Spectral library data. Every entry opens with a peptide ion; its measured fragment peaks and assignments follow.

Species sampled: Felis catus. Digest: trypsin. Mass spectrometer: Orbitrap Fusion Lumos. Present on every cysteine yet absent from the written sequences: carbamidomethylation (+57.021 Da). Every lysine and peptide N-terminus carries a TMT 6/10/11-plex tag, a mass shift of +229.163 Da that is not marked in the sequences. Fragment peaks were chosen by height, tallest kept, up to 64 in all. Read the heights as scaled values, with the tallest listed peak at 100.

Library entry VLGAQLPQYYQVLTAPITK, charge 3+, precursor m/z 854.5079
101.070 6 imm. Q
110.071 31
115.086 7
120.080 13
136.075 35 imm. Y
159.091 7
175.118 7
178.238 19
183.149 5
226.118 28
228.133 7
230.169 41 intact tag
253.092 11
273.071 9
292.128 9
327.132 6
329.238 6 b1
361.186 5
376.274 40 y1
389.181 13 int PQY
420.139 8
433.296 33
477.321 23 y2
484.254 5
541.767 6
546.380 17
570.378 11 b4
598.307 5
600.351 17
602.337 7
633.410 33
680.302 10 int PQYYQ
687.391 6
687.457 92 y4
698.437 55 b5
700.356 14
704.448 44
717.359 9
722.427 6
750.359 9
758.495 23 y5
795.449 5
798.868 8
807.875 65
811.521 100 b6
815.441 10
817.532 19
830.441 9
859.400 5
859.543 18 y6
873.395 16
896.520 5
929.944 5
948.573 15
972.624 18 y7
974.520 8
1034.529 6
1036.629 25 b8
1063.598 23
1134.550 6
1199.696 9 b9
1200.679 8
1249.573 38
1362.658 15
Probability: 0.99

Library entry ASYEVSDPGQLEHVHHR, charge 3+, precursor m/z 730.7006
110.071 23 imm. H
160.931 8
160.982 6
175.118 36 y1
182.576 9
195.062 8
206.419 9
214.077 8
225.065 8
230.169 47 intact tag
254.589 9
283.140 19 int PGQ
303.180 9
312.177 18 y2
338.180 10
373.910 11
449.236 30 y3
519.763 9 y8-NH3 2+
548.305 14 y4
551.302 20 b3
586.607 11
592.771 9
605.315 62 y10 2+
666.372 14
680.344 55 b4
685.364 34 y5
698.373 17
779.410 26 b5
814.405 22 y6
873.983 13
927.492 29 y7
981.470 100 b7
1055.556 11 y8
1209.620 27 y10
1364.716 12
1600.292 9
Probability: 0.99

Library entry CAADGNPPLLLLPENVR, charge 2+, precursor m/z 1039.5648
101.100 6
101.335 6
102.494 6
107.702 5
108.685 6
112.189 7
117.246 7
124.632 7
172.590 10
173.149 9
175.119 33 y1
178.237 28
187.696 10
230.170 100 intact tag
239.873 10
240.623 9
260.000 9
318.844 10
343.254 13
376.275 37
382.371 9
388.229 13 y3
390.200 25 b1
421.278 10 int PPLL
428.277 11
433.245 10 a2
461.237 20 b2
479.910 11
485.439 10
489.359 48
532.275 13 b3
561.339 16
563.834 29
587.430 12
592.118 12
597.296 13 y5-NH3
614.324 37 y5
647.300 44 b4
649.860 14
699.293 10
702.472 36
707.374 26
771.891 24
772.394 56
790.371 15 a6
801.541 22
807.414 21
807.915 27
818.365 81 b6
840.487 14 y7
842.932 26
843.430 33
907.448 44
907.951 67
1001.680 12
1079.424 14
1163.710 23 y10
1260.762 52 y11
1431.824 28 y13
Probability: 0.99